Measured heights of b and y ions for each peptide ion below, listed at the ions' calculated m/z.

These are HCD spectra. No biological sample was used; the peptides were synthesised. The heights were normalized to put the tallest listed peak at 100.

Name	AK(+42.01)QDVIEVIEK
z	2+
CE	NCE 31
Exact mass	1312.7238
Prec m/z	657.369
m/z	relative abundance	assignment
147.113	8	y1
242.150	100	b2
276.155	18	y2
370.208	12	b3
389.239	24	y3
485.235	10	b4
488.308	20	y4
536.798	1	y9++
584.304	5	b5
617.350	23	y5
621.851	13	y10++
697.388	1	b6
730.435	33	y6
826.430	2	b7
829.503	18	y7
925.499	3	b8
944.530	56	y8
1072.589	90	y9
//

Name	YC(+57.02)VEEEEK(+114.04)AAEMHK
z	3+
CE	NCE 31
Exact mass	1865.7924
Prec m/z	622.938
m/z	relative abundance	assignment
147.113	17	y1
284.172	33	y2
324.101	94	b2
343.668	2	y6++
415.212	30	y3
423.170	12	b3
464.737	15	y7++
529.258	7	y8++
544.255	29	y4
552.212	8	b4
591.243	3	b8++
593.780	12	y9++
615.292	55	y5
626.761	1	b9++
658.301	25	y10++
662.280	5	b10++
681.255	6	b5
686.329	80	y6
722.822	50	y11++
772.357	100	y12++
810.297	4	b6
852.372	44	y13++
928.467	23	y7
939.340	4	b7
1057.510	12	y8
1186.552	10	y9
1315.595	10	y10
1444.637	6	y11
//

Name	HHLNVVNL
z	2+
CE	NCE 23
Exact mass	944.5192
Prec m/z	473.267
m/z	relative abundance	assignment
132.102	13	y1
246.145	66	y2
251.630	6	b4++
275.125	6	b2
301.164	21	b5++
345.213	6	y3
350.698	17	b6++
388.209	3	b3
407.720	32	b7++
502.252	10	b4
601.320	67	b5
700.389	100	b6
814.432	23	b7
//

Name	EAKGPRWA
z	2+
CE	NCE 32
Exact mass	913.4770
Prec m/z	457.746
m/z	relative abundance	assignment
201.087	2	b2
276.134	2	y2
357.706	15	y6++
386.203	1	b4
393.224	6	y7++
413.222	7	b7++
432.235	2	y3
529.288	23	y4
586.310	100	y5
714.405	16	y6
785.442	3	y7
//

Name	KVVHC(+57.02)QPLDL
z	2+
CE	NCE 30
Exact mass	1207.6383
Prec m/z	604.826
m/z	relative abundance	assignment
132.102	11	y1
228.171	4	b2
247.129	32	y2
312.668	2	b5++
327.239	16	b3
360.213	4	y3
376.697	51	b6++
425.224	74	b7++
457.266	49	y4
464.298	28	b4
481.766	55	b8++
539.279	100	b9++
585.324	3	y5
624.329	12	b5
745.355	3	y6
752.387	70	b6
849.440	2	b7
882.414	12	y7
962.524	17	b8
981.482	5	y8
1077.551	10	b9
1080.551	2	y9
//

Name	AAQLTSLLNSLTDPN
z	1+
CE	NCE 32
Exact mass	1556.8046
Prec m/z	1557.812
m/z	relative abundance	assignment
143.081	21	b2
230.114	55	y2
271.140	100	b3
345.140	26	y3
384.224	67	b4
485.272	57	b5
572.304	45	b6
685.388	52	b7
798.472	40	b8
//

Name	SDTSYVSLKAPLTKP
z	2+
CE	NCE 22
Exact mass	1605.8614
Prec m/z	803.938
m/z	relative abundance	assignment
116.071	14	y1
244.166	32	y2
304.114	7	b3
345.213	10	y3
391.146	9	b4
527.337	4	y10++
554.209	17	b5
555.350	34	y5
608.869	9	y11++
626.387	23	y6
652.385	7	y12++
653.278	34	b6
682.359	10	b13++
702.909	31	y13++
740.310	8	b7
746.406	100	b14++
754.482	17	y7
853.394	14	b8
867.566	9	y8
954.598	28	y9
981.489	9	b9
1052.526	32	b10
1053.667	8	y10
1216.730	4	y11
1262.663	20	b12
1363.710	31	b13
//

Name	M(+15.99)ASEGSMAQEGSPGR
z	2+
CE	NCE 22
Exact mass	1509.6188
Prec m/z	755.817
m/z	relative abundance	assignment
175.119	3	y1
219.080	51	b2
232.140	2	y2
306.112	14	b3
329.193	100	y3
416.225	19	y4
435.154	20	b4
473.247	43	y5
492.176	7	b5
538.743	3	y11++
579.208	8	b6
602.289	32	y6
646.780	26	y13++
682.299	2	y14++
710.248	13	b7
730.348	35	y7
781.286	14	b8
801.385	48	y8
909.344	15	b9
932.425	28	y9
1019.457	24	y10
1038.387	19	b10
1076.479	65	y11
1095.408	12	b11
1182.440	42	b12
1205.521	35	y12
1292.554	41	y13
1336.514	3	b14
1363.591	5	y14
//

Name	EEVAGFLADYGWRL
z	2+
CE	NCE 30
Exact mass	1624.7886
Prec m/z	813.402
m/z	relative abundance	assignment
132.102	2	y1
259.092	100	b2
288.203	13	y2
358.161	37	b3
429.198	7	b4
474.282	8	y3
486.219	7	b5
497.261	2	y8++
531.304	21	y4
599.306	1	y10++
633.288	9	b6
684.359	2	y12++
694.367	69	y5
746.372	4	b7
809.394	42	y6
817.409	2	b8
880.431	96	y7
993.515	79	y8
1140.584	35	y9
1197.605	91	y10
1268.642	76	y11
1367.711	15	y12
//

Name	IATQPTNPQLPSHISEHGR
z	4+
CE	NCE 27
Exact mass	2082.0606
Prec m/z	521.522
m/z	relative abundance	assignment
175.119	3	y1
185.128	23	b2
286.176	3	b3
340.505	7	y9+++
349.683	2	y6++
369.199	3	y3
414.235	11	b4
418.212	10	y7++
453.237	100	y12+++
461.728	4	y8++
491.252	3	y13+++
510.254	99	y9++
557.285	44	y15+++
566.797	53	y10++
585.274	14	y5
612.335	5	b6
630.826	11	y11++
679.352	81	y12++
698.358	6	y6
726.378	15	b7
736.374	19	y13++
786.898	4	y14++
835.417	32	y7
951.489	7	b9
1019.502	11	y9
//

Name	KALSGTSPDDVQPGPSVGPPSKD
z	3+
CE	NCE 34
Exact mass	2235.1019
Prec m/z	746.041
m/z	relative abundance	assignment
134.045	2	y1
200.139	3	b2
262.140	13	y2
313.223	10	b3
349.172	5	y3
400.255	6	b4
429.222	3	b9++
442.230	21	y9++
446.225	14	y4
457.277	4	b5
470.740	4	y10++
486.735	14	b10++
519.267	69	y11++
536.269	3	b11++
543.277	68	y5
558.325	12	b6
583.296	2	y12++
600.299	76	y6
645.357	44	b7
699.367	16	y7
786.399	7	y8
857.436	12	b9
883.452	24	y9
940.473	20	y10
972.463	78	b10
1037.526	100	y11
1054.511	2	y22++
1071.532	22	b11
1165.585	1	y12
1199.590	14	b12
//

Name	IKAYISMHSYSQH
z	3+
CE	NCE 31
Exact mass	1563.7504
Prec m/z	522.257
m/z	relative abundance	assignment
156.077	100	y1
242.186	13	b2
284.135	2	y2
313.223	5	b3
371.167	8	y3
379.664	10	y6++
445.185	4	y7++
476.287	3	b4
488.701	14	y8++
516.271	3	b9++
534.231	9	y4
545.243	19	y9++
621.263	21	y5
626.774	19	y10++
662.293	65	y11++
705.348	2	b12++
726.340	17	y12++
758.322	15	y6
807.443	2	b7
889.362	6	y7
976.394	18	y8
1089.478	6	y9
//

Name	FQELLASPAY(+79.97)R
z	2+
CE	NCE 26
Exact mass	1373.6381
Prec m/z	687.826
m/z	relative abundance	assignment
175.119	4	y1
276.134	50	b2
405.177	42	b3
418.149	1	y2
518.261	31	b4
586.238	46	y4
631.345	12	b5
673.271	75	y5
702.382	8	b6
744.308	100	y6
789.414	4	b7
857.392	64	y7
970.476	29	y8
1099.518	33	y9
//

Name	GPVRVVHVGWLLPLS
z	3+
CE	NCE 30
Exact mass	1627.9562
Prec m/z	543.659
m/z	relative abundance	assignment
106.050	12	y1
219.134	2	y2
316.187	19	y3
373.227	4	b7++
422.761	4	b8++
451.272	10	b9++
544.312	45	b10++
600.854	100	b11++
608.388	3	b6
657.396	77	b12++
705.922	5	b13++
745.447	4	b7
762.464	3	b14++
844.515	2	b8
901.537	2	b9
//